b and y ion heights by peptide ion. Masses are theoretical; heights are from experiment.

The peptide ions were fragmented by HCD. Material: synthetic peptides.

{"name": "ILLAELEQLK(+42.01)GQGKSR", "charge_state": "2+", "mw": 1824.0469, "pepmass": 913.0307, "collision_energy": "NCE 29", "masses": [175.119, 227.175, 262.151, 340.259, 390.246, 411.297, 447.267, 540.339, 575.326, 586.823, 632.347, 643.365, 653.423, 707.886, 743.405, 782.466, 799.947, 802.453, 856.489, 910.524, 915.537, 1023.608, 1043.596, 1172.638, 1193.714, 1285.722, 1414.765, 1485.802, 1598.886, 1650.943], "heights": [11, 75, 25, 38, 6, 15, 35, 42, 13, 8, 96, 21, 14, 21, 59, 19, 100, 82, 32, 24, 57, 15, 68, 92, 7, 60, 46, 38, 20, 1], "assignment": ["y(1)", "b(2)", "y(2)", "b(3)", "y(3)", "b(4)", "y(4)", "b(5)", "y(5)", "y(10)²⁺", "y(6)", "y(11)²⁺", "b(6)", "y(12)²⁺", "y(13)²⁺", "b(7)", "y(14)²⁺", "y(7)", "y(15)²⁺", "b(8)", "y(8)", "b(9)", "y(9)", "y(10)", "b(10)", "y(11)", "y(12)", "y(13)", "y(14)", "b(15)"]}

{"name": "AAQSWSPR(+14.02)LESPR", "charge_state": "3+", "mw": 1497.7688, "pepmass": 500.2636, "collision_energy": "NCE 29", "masses": [143.081, 271.140, 358.172, 359.204, 434.754, 478.270, 571.309, 614.825, 678.855, 714.373], "heights": [13, 4, 2, 4, 18, 27, 35, 100, 53, 7], "assignment": ["b(2)", "b(3)", "b(4)", "y(3)", "y(7)²⁺", "y(8)²⁺", "y(9)²⁺", "y(10)²⁺", "y(11)²⁺", "y(12)²⁺"]}

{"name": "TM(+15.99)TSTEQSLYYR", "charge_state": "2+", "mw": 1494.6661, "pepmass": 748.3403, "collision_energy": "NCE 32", "masses": [175.119, 249.090, 338.182, 350.138, 437.170, 501.246, 614.330, 701.362, 829.420, 958.463, 1059.510, 1146.543, 1247.590], "heights": [17, 54, 17, 14, 1, 21, 10, 28, 30, 29, 37, 50, 100], "assignment": ["y(1)", "b(2)", "y(2)", "b(3)", "b(4)", "y(3)", "y(4)", "y(5)", "y(6)", "y(7)", "y(8)", "y(9)", "y(10)"]}

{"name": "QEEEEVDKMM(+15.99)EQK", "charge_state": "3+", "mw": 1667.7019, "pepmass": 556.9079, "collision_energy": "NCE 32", "masses": [147.113, 258.108, 275.171, 341.649, 387.151, 404.214, 405.696, 463.210, 512.744, 551.249, 559.737, 577.265, 641.786, 645.236, 682.290, 706.308, 744.305, 770.829, 810.385, 925.412, 1024.480, 1153.523], "heights": [23, 9, 19, 2, 1, 5, 20, 38, 43, 100, 2, 35, 30, 1, 26, 28, 5, 6, 10, 18, 5, 1], "assignment": ["y(1)", "b(2)", "y(2)", "y(5)²⁺", "b(3)", "y(3)", "y(6)²⁺", "y(7)²⁺", "y(8)²⁺", "y(4)", "b(9)²⁺", "y(9)²⁺", "y(10)²⁺", "b(5)", "y(5)", "y(11)²⁺", "b(6)", "y(12)²⁺", "y(6)", "y(7)", "y(8)", "y(9)"]}

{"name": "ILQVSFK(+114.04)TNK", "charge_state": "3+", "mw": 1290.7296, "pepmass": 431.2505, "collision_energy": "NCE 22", "masses": [147.113, 227.175, 261.156, 355.234, 376.208, 419.725, 454.302, 469.259, 533.288, 589.830, 604.341, 751.410, 838.442, 937.510], "heights": [4, 100, 30, 43, 6, 38, 7, 42, 67, 89, 19, 26, 86, 35], "assignment": ["y(1)", "b(2)", "y(2)", "b(3)", "y(5)²⁺", "y(6)²⁺", "b(4)", "y(7)²⁺", "y(8)²⁺", "y(9)²⁺", "y(4)", "y(5)", "y(6)", "y(7)"]}

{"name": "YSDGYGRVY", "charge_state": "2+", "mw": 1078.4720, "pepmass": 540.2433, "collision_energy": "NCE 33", "masses": [182.081, 251.103, 281.150, 329.171, 366.130, 423.151, 437.251, 494.272, 657.336, 714.357, 799.337, 829.384, 898.405, 916.416], "heights": [9, 25, 3, 2, 4, 3, 3, 48, 20, 100, 4, 87, 12, 79], "assignment": ["y(1)", "b(2)", "y(2)", "y(5)²⁺", "b(3)", "b(4)", "y(3)", "y(4)", "y(5)", "y(6)", "b(7)", "y(7)", "b(8)", "y(8)"]}

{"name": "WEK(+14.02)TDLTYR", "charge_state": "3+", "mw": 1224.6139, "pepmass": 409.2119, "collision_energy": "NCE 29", "masses": [175.119, 220.119, 337.661, 338.182, 394.203, 439.230, 455.753, 520.275, 552.314, 667.341, 674.314, 768.389, 787.398], "heights": [23, 2, 4, 28, 1, 54, 44, 100, 37, 15, 14, 39, 2], "assignment": ["y(1)", "y(3)²⁺", "b(5)²⁺", "y(2)", "b(6)²⁺", "y(3)", "y(7)²⁺", "y(8)²⁺", "y(4)", "y(5)", "b(5)", "y(6)", "b(6)"]}

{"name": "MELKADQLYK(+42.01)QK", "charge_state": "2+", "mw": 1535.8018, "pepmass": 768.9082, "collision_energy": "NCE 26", "masses": [147.113, 261.090, 275.171, 374.174, 445.277, 582.325, 608.340, 638.867, 688.333, 703.388, 849.483, 964.510, 1035.547, 1092.539, 1163.642], "heights": [6, 35, 11, 12, 11, 36, 12, 100, 9, 10, 13, 46, 89, 10, 25], "assignment": ["y(1)", "b(2)", "y(2)", "b(3)", "y(3)", "y(9)²⁺", "y(4)", "y(10)²⁺", "b(6)", "y(11)²⁺", "y(6)", "y(7)", "y(8)", "b(9)", "y(9)"]}

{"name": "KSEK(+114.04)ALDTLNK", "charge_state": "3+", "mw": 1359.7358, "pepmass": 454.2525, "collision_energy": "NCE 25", "masses": [147.113, 216.134, 238.147, 261.156, 294.161, 295.661, 329.680, 345.177, 352.203, 374.240, 386.222, 443.735, 475.287, 494.259, 508.790, 550.801, 573.312, 587.315, 590.314, 658.352, 703.398, 771.436, 774.436, 886.463, 987.511, 1100.595], "heights": [10, 4, 2, 11, 7, 4, 13, 7, 7, 11, 16, 8, 28, 3, 6, 2, 5, 9, 100, 29, 29, 4, 9, 2, 1, 1], "assignment": ["y(1)", "b(2)", "y(4)²⁺", "y(2)", "b(4)²⁺", "y(5)²⁺", "b(5)²⁺", "b(3)", "y(6)²⁺", "y(3)", "b(6)²⁺", "b(7)²⁺", "y(4)", "b(8)²⁺", "y(8)²⁺", "b(9)²⁺", "y(9)²⁺", "b(4)", "y(5)", "b(5)", "y(6)", "b(6)", "y(7)", "b(7)", "b(8)", "b(9)"]}

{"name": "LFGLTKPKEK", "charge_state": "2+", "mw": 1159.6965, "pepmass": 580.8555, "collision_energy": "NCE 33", "masses": [147.113, 261.160, 276.155, 318.181, 365.727, 404.250, 422.269, 431.265, 450.779, 501.303, 507.803, 524.313, 629.398, 730.446, 843.530, 900.551, 1014.598, 1047.620], "heights": [34, 31, 14, 39, 3, 7, 5, 3, 34, 100, 2, 45, 20, 45, 12, 100, 8, 18], "assignment": ["y(1)", "b(2)", "y(2)", "b(3)", "y(6)²⁺", "y(3)", "y(7)²⁺", "b(4)", "y(8)²⁺", "y(4)", "b(9)²⁺", "y(9)²⁺", "y(5)", "y(6)", "y(7)", "y(8)", "b(9)", "y(9)"]}